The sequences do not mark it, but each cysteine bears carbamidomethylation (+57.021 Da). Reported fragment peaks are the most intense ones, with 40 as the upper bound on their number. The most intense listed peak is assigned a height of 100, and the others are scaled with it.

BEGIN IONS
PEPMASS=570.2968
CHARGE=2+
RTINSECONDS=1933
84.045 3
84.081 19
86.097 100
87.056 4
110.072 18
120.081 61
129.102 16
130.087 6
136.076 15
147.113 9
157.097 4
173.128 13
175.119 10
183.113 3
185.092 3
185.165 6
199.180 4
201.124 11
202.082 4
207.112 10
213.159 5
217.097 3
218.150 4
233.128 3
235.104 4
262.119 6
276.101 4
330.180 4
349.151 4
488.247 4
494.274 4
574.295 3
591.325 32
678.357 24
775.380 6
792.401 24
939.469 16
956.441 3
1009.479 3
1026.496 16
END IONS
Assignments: 86.097 L/I immonium; 120.081 F immonium; 591.325 y5; 678.357 y6; 792.401 y7; 939.469 y8; 1026.496 y9; 173.128 a2; 201.124 b2; 175.119 y1; 775.380 b7-H2O; 262.119 FN internal; 494.274 y4; 349.151 SFN internal; 330.180 b3-H2O; 202.082 NS internal; 87.056 N immonium; 157.097 SP-CO internal; 1009.479 y9-NH3; 185.092 SP internal; 183.113 b2-H2O; 574.295 y5-NH3
Assignment: ISFNSPFATR (prob. 99%)
Chemical formula: C52H78N14O15 | Theoretical neutral mass: 1138.5771 Da | Bonds covered: 7 of 9 | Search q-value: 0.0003 | Species: Trichuris suis | Precursor neutral mass: 1138.579 Da | Order not shown by the fragments: F7-T9

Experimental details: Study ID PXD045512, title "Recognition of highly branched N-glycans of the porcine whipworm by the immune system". Biological source: Trichuris suis. Proteolytic enzyme: trypsin. Analysis was carried out on Q Exactive.